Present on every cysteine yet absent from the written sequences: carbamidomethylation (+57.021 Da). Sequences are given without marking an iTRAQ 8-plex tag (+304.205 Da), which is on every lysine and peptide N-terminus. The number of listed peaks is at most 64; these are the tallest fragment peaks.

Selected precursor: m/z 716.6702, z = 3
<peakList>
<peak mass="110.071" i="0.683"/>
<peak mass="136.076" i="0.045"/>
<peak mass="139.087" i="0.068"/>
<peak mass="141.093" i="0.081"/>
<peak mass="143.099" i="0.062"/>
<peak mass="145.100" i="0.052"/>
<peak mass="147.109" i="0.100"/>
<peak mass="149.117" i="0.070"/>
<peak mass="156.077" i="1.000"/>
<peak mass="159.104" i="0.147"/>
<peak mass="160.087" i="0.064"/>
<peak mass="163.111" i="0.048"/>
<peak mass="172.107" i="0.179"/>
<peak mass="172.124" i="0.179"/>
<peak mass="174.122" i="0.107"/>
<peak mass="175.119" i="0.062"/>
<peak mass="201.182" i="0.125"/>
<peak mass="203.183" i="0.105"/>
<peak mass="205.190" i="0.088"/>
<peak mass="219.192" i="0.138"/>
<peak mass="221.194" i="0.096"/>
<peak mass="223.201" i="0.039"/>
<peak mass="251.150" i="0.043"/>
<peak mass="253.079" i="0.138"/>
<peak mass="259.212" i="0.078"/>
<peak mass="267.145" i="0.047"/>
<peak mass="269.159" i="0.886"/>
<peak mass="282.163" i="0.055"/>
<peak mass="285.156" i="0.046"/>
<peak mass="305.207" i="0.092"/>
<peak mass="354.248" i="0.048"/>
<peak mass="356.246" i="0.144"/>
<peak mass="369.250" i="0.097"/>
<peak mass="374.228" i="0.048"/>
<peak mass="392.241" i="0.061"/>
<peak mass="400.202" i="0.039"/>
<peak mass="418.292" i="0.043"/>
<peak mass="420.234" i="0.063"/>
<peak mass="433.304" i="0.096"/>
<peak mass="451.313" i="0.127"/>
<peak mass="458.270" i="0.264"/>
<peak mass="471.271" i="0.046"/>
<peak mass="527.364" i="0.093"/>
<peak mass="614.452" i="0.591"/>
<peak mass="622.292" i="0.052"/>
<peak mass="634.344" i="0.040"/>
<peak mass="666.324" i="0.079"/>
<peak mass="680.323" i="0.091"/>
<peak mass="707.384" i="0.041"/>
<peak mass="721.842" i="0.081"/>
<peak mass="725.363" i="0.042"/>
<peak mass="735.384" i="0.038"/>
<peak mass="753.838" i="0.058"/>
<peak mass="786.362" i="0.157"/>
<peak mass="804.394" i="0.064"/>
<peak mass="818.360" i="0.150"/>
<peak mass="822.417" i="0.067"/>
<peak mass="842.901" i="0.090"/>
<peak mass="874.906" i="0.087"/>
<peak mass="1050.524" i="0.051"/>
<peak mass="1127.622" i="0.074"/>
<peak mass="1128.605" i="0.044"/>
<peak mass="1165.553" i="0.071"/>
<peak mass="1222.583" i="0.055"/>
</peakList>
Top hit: SQGGTSLDDGHM[Oxidation]ELMLH
Estimated confidence: secure
Modifications: oxidation on M12 | Formula: C81[13C]7H142N25[15N]O32S2 | Intensity explained: 43% | Protein match: Alpha-mannosidase (C7M84_021358, A0A3R7QZR3) | Observed mass: 2146.989 Da | Peptide ends: one end was not made by the enzyme | Residues whose order the peaks leave open: Q2-G4, L7-D8
Peaks accounted for: y1+ 156.08; y2+ 269.16; y3+ 400.20; b1+ 392.24; b4+ 634.34; b5+ 735.38; b6+ 822.42; b8+ 1050.52; b9+ 1165.55; b10+ 1222.58; b11++ 680.32; b12++ 753.84; b13++ 818.36; b14++ 874.91; y2-H2O+ 251.15; y6-CH4SO+ 725.36; imm H 110.07

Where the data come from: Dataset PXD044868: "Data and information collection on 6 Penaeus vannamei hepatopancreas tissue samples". Source species: Penaeus vannamei. The sample was digested using trypsin. Mass spectrometer: Q Exactive HF.